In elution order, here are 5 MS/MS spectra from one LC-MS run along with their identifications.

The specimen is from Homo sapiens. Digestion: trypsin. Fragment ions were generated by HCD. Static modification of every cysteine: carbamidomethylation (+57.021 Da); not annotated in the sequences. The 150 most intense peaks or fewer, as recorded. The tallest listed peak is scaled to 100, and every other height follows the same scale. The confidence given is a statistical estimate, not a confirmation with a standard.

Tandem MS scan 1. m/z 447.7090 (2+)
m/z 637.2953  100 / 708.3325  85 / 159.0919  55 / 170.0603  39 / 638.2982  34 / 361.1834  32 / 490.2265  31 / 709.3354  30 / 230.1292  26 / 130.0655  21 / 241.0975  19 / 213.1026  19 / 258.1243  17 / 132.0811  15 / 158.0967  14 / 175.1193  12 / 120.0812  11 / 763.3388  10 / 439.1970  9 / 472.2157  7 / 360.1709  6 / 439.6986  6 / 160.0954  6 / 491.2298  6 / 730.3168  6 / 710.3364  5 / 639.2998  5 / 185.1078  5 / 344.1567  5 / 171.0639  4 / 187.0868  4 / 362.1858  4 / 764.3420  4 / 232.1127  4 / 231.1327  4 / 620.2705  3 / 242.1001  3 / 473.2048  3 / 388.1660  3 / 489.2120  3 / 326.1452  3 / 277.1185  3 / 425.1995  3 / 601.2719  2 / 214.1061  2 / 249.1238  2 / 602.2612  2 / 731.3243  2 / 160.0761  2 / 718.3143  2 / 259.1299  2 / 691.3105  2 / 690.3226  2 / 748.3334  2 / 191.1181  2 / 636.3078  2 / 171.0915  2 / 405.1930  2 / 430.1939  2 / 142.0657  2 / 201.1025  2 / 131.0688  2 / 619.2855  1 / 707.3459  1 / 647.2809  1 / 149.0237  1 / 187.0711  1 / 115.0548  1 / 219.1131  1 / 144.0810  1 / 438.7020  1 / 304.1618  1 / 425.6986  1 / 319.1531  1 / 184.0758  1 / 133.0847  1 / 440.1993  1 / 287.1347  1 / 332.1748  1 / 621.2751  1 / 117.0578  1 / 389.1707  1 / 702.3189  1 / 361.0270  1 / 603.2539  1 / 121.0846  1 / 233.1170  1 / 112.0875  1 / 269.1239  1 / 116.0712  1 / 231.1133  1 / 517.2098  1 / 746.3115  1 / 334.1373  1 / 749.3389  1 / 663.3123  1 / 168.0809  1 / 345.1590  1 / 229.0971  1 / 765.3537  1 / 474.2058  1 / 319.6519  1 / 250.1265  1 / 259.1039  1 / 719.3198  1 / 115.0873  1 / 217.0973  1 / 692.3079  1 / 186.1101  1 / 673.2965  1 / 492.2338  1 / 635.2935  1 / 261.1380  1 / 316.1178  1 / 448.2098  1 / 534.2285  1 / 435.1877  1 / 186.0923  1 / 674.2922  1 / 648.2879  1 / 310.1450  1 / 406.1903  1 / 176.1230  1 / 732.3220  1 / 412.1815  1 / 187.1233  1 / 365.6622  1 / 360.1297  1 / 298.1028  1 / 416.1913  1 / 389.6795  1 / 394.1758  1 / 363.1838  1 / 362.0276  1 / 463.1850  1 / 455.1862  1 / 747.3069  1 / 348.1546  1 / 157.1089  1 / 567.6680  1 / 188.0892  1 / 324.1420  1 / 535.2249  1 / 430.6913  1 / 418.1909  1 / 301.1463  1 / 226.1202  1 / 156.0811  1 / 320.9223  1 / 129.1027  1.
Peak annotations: y1 +R (175.1193); y2 +E (304.1618); y3 +G (361.1834); y4 +Q[+0.9840] (490.2265); y5 +F (637.2953); y5(2+) (319.1531); y6 +A (708.3325); b2 +WA (258.1243); b3 +F (405.1930); y1-H2O (157.1089); y2-NH3 (287.1347); y3-NH3 (344.1567); y4-H2O (472.2157); y4-NH3 (473.2048); y5-H2O (619.2855); y5-NH3 (620.2705); y5-H2O(2+) (310.1450); y6-H2O (690.3226); y6-NH3 (691.3105); b4-NH3 (517.2098); a2 (230.1292); precursor-H2O(2+) (438.7020); precursor-NH3(2+) (439.1970); internal-Q[+0.9840]G (187.0711); internal-AF-CO (191.1181); internal-AF (219.1131); internal-FQ[+0.9840]-CO (249.1238); internal-FQ[+0.9840] (277.1185); internal-AFQ[+0.9840] (348.1546); internal-FQ[+0.9840]GE (463.1850); Imm-R-NH3 (112.0875); Imm-F (120.0812); Imm-W (159.0919); Imm-F 13C (121.0846); Imm-W 13C (160.0954); y1 13C (176.1230); a2 13C (231.1327); internal-FQ[+0.9840]-CO 13C (250.1265); b2 13C (259.1299); y5(2+) 13C (319.6519); y3-NH3 13C (345.1590); y3 13C (362.1858); precursor-NH3(2+) 13C (439.6986); precursor-NH3(2+) 13C2 (440.1993); y4-NH3 13C (474.2058); y4 13C (491.2298); y4 13C2 (492.2338); y5-NH3 13C (621.2751); y5 13C (638.2982); y5 13C2 (639.2998); y6-NH3 13C (692.3079); y6 13C (709.3354); y6 13C2 (710.3364)
Likeliest peptide: WAFQ[+0.9840]GER (confidence 99%)
Precursor mass error: +0.3 ppm
Backbone bonds with an ion: 6 of 6
Organism: Homo sapiens

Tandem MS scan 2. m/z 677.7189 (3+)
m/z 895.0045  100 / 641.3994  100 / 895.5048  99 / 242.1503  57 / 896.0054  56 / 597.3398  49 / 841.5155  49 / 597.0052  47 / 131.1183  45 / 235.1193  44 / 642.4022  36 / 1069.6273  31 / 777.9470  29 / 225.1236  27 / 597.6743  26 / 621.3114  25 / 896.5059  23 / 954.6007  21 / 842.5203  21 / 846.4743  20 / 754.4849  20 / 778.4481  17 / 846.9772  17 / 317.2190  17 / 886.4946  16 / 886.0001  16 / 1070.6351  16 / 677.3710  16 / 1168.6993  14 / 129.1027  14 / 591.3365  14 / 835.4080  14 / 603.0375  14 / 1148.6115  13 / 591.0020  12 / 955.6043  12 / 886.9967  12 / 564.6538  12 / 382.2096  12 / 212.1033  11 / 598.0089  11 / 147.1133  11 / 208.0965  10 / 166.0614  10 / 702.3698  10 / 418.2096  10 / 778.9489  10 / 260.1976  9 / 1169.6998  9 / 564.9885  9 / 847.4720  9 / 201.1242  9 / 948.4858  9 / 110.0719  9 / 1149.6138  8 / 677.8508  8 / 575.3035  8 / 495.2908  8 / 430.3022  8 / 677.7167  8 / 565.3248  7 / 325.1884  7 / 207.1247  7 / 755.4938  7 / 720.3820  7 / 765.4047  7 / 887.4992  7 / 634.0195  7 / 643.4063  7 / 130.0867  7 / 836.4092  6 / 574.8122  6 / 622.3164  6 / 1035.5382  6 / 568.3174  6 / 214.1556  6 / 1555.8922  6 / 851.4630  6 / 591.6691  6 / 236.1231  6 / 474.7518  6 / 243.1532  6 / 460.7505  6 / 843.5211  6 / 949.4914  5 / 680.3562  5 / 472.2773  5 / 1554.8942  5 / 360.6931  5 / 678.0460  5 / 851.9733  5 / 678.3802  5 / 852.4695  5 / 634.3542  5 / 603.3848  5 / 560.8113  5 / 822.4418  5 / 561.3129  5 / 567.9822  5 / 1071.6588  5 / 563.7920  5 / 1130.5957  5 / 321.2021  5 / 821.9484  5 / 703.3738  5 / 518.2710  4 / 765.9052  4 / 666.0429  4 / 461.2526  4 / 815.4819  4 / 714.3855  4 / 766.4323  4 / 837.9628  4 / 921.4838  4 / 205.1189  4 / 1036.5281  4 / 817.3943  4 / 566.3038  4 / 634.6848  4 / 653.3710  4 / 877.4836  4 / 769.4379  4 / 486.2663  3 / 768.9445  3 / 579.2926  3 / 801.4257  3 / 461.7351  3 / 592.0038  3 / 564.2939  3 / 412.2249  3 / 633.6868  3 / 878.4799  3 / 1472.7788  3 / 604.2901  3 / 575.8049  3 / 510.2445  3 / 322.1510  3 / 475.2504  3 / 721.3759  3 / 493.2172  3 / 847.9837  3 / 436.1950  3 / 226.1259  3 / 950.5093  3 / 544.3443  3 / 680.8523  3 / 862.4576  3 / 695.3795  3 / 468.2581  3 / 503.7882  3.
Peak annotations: y1 +K (147.1133); y2 +I (260.1976); y3 +G (317.2190); y4 +I (430.3022); y5 +N (544.3443); y6 +P (641.3994); y6(2+) (321.2021); y7 +L (754.4849); y8 +S (841.5155); y9 +L (954.6007); y10 +D (1069.6273); y11 +V (1168.6993); y15 (1554.8942); y15(2+) (777.9470); y16(2+) +H (846.4743); y16(3+) (564.6538); y17(2+) +P (895.0045); y17(3+) (597.0052); b2 +LQ (242.1503); b8 (862.4576); b13(2+) (695.3795); y1-H2O (129.1027); y1-NH3 (130.0867); y15-H2O(2+) (768.9445); y16-NH3(2+) (837.9628); y17-H2O(2+) (886.0001); b2-NH3 (225.1236); a2 (214.1556); internal-LS (201.1242); internal-PH-CO (207.1247); internal-PN (212.1033); internal-PH (235.1193); internal-PHS (322.1510); internal-LPN (325.1884); internal-PNIG (382.2096); internal-PHSN (436.1950); internal-PHSNG (493.2172); internal-PNIGI (495.2908); internal-PHSNGK (621.3114); Imm-H (110.0719); b2-NH3 13C (226.1259); internal-PH 13C (236.1231); b2 13C (243.1532); y16(3+) 13C (564.9885); y16(3+) 13C2 (565.3248); y17(3+) 13C (597.3398); y17(3+) 13C2 (597.6743); y17(3+) 13C3 (598.0089); internal-PHSNGK 13C (622.3164); y6 13C (642.4022); y6 13C2 (643.4063); y7 13C (755.4938); y15(2+) 13C (778.4481); y15(2+) 13C2 (778.9489); y8 13C (842.5203); y8 13C2 (843.5211); y16(2+) 13C (846.9772); y16(2+) 13C2 (847.4720); y17-H2O(2+) 13C (886.4946); y17-H2O(2+) 13C2 (886.9967); y17-H2O(2+) 13C3 (887.4992); y17(2+) 13C (895.5048); y17(2+) 13C2 (896.0054); y17(2+) 13C3 (896.5059); y9 13C (955.6043); y10 13C (1070.6351); y11 13C (1169.6998); y15 13C (1555.8922)
Likeliest peptide: LQPHSNGKVDLSLPNIGIK isolated at M+1 (confidence 90%)
Backbone bonds with an ion: 14 of 18
Organism: Homo sapiens

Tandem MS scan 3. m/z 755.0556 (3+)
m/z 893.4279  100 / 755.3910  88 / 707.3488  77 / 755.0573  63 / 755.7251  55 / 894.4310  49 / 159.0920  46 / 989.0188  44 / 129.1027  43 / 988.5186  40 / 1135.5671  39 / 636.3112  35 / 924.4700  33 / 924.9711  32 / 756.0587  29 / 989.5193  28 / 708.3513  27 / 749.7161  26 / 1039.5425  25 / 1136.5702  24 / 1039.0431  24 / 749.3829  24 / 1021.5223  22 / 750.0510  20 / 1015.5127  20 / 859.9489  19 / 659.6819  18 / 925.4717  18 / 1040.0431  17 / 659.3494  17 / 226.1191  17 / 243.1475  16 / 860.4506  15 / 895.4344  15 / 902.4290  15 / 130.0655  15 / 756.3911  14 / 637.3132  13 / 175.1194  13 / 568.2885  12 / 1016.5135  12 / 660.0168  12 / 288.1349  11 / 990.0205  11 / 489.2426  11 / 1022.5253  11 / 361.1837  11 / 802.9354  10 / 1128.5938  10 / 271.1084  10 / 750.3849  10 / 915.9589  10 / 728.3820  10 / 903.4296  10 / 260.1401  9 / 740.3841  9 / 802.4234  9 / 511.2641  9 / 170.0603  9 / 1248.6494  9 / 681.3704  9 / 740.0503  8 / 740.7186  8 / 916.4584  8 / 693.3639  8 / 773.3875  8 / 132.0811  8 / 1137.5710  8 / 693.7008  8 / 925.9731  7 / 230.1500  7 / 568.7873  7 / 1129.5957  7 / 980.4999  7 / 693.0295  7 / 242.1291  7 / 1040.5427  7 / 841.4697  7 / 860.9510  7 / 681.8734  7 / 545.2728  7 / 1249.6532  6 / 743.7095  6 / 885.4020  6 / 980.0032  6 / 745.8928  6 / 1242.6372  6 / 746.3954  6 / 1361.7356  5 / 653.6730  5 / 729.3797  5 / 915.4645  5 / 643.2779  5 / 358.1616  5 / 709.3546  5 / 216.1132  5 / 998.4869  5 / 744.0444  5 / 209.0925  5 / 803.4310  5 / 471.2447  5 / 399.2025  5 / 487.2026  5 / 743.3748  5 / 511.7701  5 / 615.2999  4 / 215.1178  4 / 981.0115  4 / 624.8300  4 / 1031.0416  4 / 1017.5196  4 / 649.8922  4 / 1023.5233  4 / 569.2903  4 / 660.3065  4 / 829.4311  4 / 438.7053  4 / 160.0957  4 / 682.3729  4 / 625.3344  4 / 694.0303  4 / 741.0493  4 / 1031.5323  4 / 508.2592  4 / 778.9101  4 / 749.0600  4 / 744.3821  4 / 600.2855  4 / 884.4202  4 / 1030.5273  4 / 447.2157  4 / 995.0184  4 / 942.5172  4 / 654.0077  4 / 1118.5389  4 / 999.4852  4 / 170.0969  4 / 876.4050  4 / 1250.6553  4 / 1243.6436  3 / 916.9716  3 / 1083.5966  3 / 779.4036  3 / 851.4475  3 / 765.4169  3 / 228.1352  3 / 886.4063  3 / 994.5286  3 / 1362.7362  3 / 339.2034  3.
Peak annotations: y1 +R (175.1194); y3 +GE (361.1837); y4 +Q (489.2426); y5 +F (636.3112); y6 +A (707.3488); y7 +W (893.4279); y7(2+) (447.2157); y8 +K (1021.5223); y8(2+) (511.2641); y9 +N (1135.5671); y9(2+) (568.2885); y10 +I (1248.6494); y10(2+) (624.8300); y11 +L (1361.7356); y11(2+) (681.3704); y12(2+) +E (745.8928); y14(2+) +DL (859.9489); y15(2+) +E (924.4700); y16(2+) +K (988.5186); y16(3+) (659.3494); y17(2+) +T (1039.0431); y17(3+) (693.0295); b2 +WT (288.1349); b4 +KE (545.2728); b5 +D (660.3065); b6 +L (773.3875); b7 +E (902.4290); b8 +L (1015.5127); b8(2+) (508.2592); b9 +I (1128.5938); b10 +N (1242.6372); b12(2+) +KW (778.9101); y7-NH3 (876.4050); y7-NH3(2+) (438.7053); y9-NH3 (1118.5389); y15-H2O(2+) (915.4645); y15-NH3(2+) (915.9589); y16-NH3(2+) (980.0032); y17-NH3(2+) (1030.5273); b3-NH3 (399.2025); b5-NH3 (643.2779); b7-H2O (884.4202); b7-NH3 (885.4020); b8-NH3 (998.4869); a2 (260.1401); precursor-H2O(3+) (749.0600); precursor-NH3(3+) (749.3829); precursor(3+) (755.0573); internal-IN (228.1352); internal-TK (230.1500); internal-NK (243.1475); internal-EDL (358.1616); internal-DLEL (471.2447); internal-EDLE (487.2026); Imm-W (159.0920); Imm-W 13C (160.0957); y8(2+) 13C (511.7701); y9(2+) 13C (568.7873); y9(2+) 13C2 (569.2903); y10(2+) 13C (625.3344); y5 13C (637.3132); y16(3+) 13C (659.6819); y16(3+) 13C2 (660.0168); y11(2+) 13C (681.8734); y11(2+) 13C2 (682.3729); y17(3+) 13C (693.3639); y17(3+) 13C2 (693.7008); y17(3+) 13C3 (694.0303); y6 13C (708.3513); y6 13C2 (709.3546); y12(2+) 13C (746.3954); precursor-NH3(3+) 13C (749.7161); precursor-NH3(3+) 13C2 (750.0510); precursor-NH3(3+) 13C3 (750.3849); precursor(3+) 13C (755.3910); precursor(3+) 13C2 (755.7251); precursor(3+) 13C3 (756.0587); y14(2+) 13C (860.4506); y14(2+) 13C2 (860.9510); b7-NH3 13C (886.4063); y7 13C (894.4310); y7 13C2 (895.4344); b7 13C (903.4296); y15-NH3(2+) 13C (916.4584); y15(2+) 13C (924.9711); y15(2+) 13C2 (925.4717); y15(2+) 13C3 (925.9731); y16-NH3(2+) 13C (980.4999); y16(2+) 13C (989.0188); y16(2+) 13C2 (989.5193); y16(2+) 13C3 (990.0205); b8-NH3 13C (999.4852); b8 13C (1016.5135); b8 13C2 (1017.5196); y8 13C (1022.5253); y8 13C2 (1023.5233); y17(2+) 13C (1039.5425); y17(2+) 13C2 (1040.0431); y17(2+) 13C3 (1040.5427); b9 13C (1129.5957); y9 13C (1136.5702); y9 13C2 (1137.5710); b10 13C (1243.6436); y10 13C (1249.6532); y10 13C2 (1250.6553); y11 13C (1362.7362)
Likeliest peptide: WTKEDLELINKWAFQGER (confidence 99%)
Precursor mass error: +0.7 ppm
Backbone bonds with an ion: 16 of 17
Organism: Homo sapiens

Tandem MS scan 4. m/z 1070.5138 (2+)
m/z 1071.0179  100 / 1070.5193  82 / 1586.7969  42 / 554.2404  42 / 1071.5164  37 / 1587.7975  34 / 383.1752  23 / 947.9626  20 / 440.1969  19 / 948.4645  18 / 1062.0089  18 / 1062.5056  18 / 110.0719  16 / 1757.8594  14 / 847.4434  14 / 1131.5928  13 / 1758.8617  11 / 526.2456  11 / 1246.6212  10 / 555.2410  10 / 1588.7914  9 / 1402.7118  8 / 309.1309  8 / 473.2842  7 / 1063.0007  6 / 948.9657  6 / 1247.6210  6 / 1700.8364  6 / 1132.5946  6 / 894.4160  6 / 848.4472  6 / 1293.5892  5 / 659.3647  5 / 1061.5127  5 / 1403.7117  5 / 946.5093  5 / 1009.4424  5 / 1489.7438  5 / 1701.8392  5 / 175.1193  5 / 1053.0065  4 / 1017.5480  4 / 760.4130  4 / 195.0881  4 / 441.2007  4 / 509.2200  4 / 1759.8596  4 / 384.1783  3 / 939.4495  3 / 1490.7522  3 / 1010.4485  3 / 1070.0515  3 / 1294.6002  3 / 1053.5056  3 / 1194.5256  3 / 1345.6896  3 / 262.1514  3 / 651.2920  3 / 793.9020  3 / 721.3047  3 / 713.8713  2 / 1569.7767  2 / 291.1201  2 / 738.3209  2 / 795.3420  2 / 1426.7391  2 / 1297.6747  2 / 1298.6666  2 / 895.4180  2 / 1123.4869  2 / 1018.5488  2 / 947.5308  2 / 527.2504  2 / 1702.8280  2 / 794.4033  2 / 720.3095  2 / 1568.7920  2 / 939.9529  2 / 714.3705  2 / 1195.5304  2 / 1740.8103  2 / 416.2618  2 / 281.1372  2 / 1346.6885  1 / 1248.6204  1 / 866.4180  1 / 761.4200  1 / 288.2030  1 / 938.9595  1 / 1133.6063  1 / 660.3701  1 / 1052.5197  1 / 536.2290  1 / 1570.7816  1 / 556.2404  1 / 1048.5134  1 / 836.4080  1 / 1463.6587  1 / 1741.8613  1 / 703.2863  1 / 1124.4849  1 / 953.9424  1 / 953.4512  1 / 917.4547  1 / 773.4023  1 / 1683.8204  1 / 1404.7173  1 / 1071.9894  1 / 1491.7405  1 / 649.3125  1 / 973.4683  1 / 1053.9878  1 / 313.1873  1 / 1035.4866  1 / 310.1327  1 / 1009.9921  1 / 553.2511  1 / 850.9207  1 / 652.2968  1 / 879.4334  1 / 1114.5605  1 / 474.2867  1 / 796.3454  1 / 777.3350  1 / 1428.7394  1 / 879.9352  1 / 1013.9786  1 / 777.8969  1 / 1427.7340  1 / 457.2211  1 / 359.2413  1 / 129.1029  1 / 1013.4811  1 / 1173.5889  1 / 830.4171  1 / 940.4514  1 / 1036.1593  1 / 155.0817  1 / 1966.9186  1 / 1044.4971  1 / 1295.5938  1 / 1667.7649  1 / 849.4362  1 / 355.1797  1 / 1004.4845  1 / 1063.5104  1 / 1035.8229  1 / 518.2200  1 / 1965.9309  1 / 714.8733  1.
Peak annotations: y1 +R (175.1193); y2 +L (288.2030); y3 +A (359.2413); y4 +G (416.2618); y5 +G (473.2842); y6 +W (659.3647); y7 +T (760.4130); y8 +S (847.4434); y9 +V (946.5093); y10 +A (1017.5480); y11 +N (1131.5928); y12 +D (1246.6212); y13 +V (1345.6896); y14 +G (1402.7118); y15 +S (1489.7438); y16 +P (1586.7969); y16(2+) (793.9020); b5 (554.2404); b6 +P (651.2920); b7 +S (738.3209); b8 +G (795.3420); b9 +V (894.4160); b10 +D (1009.4424); b11 +N (1123.4869); b12 +A (1194.5256); b13 +V (1293.5892); b16 +STW (1667.7649); b20 (1965.9309); y8-NH3 (830.4171); y11-NH3 (1114.5605); y16-H2O (1568.7920); y16-NH3 (1569.7767); y17-H2O (1683.8204); y19-H2O(2+) (939.4495); b5-H2O (536.2290); b7-H2O (720.3095); b7-NH3 (721.3047); b8-H2O (777.3350); b15-H2O (1463.6587); a5 (526.2456); a9 (866.4180); precursor-H2O(2+) (1061.5127); precursor-NH3(2+) (1062.0089); precursor(2+) (1070.5193); internal-HG (195.0881); Imm-H (110.0719); y5 13C (474.2867); a5 13C (527.2504); b5 13C (555.2410); b5 13C2 (556.2404); b6 13C (652.2968); y6 13C (660.3701); y7 13C (761.4200); y16(2+) 13C (794.4033); b8 13C (796.3454); y8 13C (848.4472); b9 13C (895.4180); y19-H2O(2+) 13C (939.9529); y19-H2O(2+) 13C2 (940.4514); b10 13C (1010.4485); y10 13C (1018.5488); precursor-NH3(2+) 13C (1062.5056); precursor-NH3(2+) 13C2 (1063.0007); precursor-NH3(2+) 13C3 (1063.5104); precursor(2+) 13C (1071.0179); precursor(2+) 13C2 (1071.5164); b11 13C (1124.4849); y11 13C (1132.5946); y11 13C2 (1133.6063); b12 13C (1195.5304); y12 13C (1247.6210); y12 13C2 (1248.6204); b13 13C (1294.6002); b13 13C2 (1295.5938); y13 13C (1346.6885); y14 13C (1403.7117); y14 13C2 (1404.7173); y15 13C (1490.7522); y16-NH3 13C (1570.7816); y16 13C (1587.7975); y16 13C2 (1588.7914); b20 13C (1966.9186)
Likeliest peptide: MIHGN[+0.9840]PSGVDNAVSTWGGALR (confidence 99%)
Precursor mass error: -1.7 ppm
Backbone bonds with an ion: 16 of 20
Organism: Homo sapiens

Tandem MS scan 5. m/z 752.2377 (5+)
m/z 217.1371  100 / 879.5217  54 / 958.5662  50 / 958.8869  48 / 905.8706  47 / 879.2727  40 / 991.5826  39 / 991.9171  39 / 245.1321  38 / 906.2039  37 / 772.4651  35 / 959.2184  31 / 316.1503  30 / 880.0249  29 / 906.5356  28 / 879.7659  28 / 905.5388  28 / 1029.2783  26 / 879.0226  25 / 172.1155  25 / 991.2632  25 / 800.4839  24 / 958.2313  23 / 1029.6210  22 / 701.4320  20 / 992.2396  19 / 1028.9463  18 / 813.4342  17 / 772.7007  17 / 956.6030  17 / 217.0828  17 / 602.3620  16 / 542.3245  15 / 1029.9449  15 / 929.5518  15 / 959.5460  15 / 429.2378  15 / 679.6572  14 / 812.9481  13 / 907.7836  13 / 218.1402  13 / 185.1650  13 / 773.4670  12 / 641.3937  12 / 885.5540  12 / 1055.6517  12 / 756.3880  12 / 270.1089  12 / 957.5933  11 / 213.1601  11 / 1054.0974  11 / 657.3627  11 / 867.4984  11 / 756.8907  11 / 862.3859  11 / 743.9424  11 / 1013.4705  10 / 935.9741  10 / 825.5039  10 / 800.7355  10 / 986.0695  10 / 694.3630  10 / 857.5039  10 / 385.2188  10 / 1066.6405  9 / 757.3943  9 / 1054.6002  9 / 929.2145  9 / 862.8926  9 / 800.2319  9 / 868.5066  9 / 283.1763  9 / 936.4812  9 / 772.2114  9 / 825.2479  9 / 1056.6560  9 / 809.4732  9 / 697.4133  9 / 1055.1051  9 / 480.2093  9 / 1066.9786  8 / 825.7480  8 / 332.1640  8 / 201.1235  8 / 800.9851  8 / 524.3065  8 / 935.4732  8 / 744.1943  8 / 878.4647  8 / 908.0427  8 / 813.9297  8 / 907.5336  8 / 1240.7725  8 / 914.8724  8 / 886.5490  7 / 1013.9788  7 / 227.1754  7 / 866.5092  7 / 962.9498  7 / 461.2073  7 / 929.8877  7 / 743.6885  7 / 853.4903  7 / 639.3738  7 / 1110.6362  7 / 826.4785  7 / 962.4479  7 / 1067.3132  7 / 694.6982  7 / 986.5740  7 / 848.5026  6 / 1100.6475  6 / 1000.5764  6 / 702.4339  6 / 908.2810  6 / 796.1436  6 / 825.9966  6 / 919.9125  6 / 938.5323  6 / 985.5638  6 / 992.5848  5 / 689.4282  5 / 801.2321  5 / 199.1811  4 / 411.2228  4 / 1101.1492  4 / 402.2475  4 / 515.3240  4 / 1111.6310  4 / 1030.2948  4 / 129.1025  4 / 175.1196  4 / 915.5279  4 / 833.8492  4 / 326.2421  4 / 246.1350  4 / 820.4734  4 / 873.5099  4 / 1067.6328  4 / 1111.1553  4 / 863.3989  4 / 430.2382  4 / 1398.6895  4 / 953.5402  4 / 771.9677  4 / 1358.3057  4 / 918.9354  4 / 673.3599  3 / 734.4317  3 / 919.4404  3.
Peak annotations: y1 +R (175.1196); y3 +NL (402.2475); y4 +L (515.3240); y5 +S (602.3620); y6 +V (701.4320); y7 +A (772.4651); y8 +L (885.5540); y9 +A (956.6030); y10 +V (1055.6517); y12 +GK (1240.7725); y13(2+) +H (689.4282); y19(2+) (985.5638); y20(2+) +H (1054.0974); y21(2+) +L (1110.6362); y26(3+) (905.5388); y27(3+) +A (929.2145); y29(3+) +VS (991.2632); y30(3+) +L (1028.9463); y31(3+) +L (1066.6405); b2 +ML (245.1321); b3 +S (332.1640); b4 +E (461.2073); b6 +VL (673.3599); y3-NH3 (385.2188); b8-H2O (867.4984); a2 (217.1371); internal-PGK (283.1763); internal-SEV (316.1503); internal-VLL (326.2421); internal-LSEV (429.2378); a2 13C (218.1402); b2 13C (246.1350); internal-LSEV 13C (430.2382); y6 13C (702.4339); y7 13C (773.4670); b8-H2O 13C (868.5066); y26(3+) 13C (905.8706); y26(3+) 13C2 (906.2039); y26(3+) 13C3 (906.5356); y27(3+) 13C (929.5518); y27(3+) 13C2 (929.8877); y19(2+) 13C (986.0695); y19(2+) 13C2 (986.5740); y30(3+) 13C (1029.2783); y30(3+) 13C2 (1029.6210); y20(2+) 13C (1054.6002); y20(2+) 13C2 (1055.1051); y10 13C (1056.6560); y31(3+) 13C (1066.9786); y31(3+) 13C2 (1067.3132)
Likeliest peptide: MLSEVLLVSAPGKVILHGEHAVVHGKVALAVSLNLR (confidence 99%)
Precursor mass error: -2.1 ppm
Backbone bonds with an ion: 22 of 35
Organism: Homo sapiens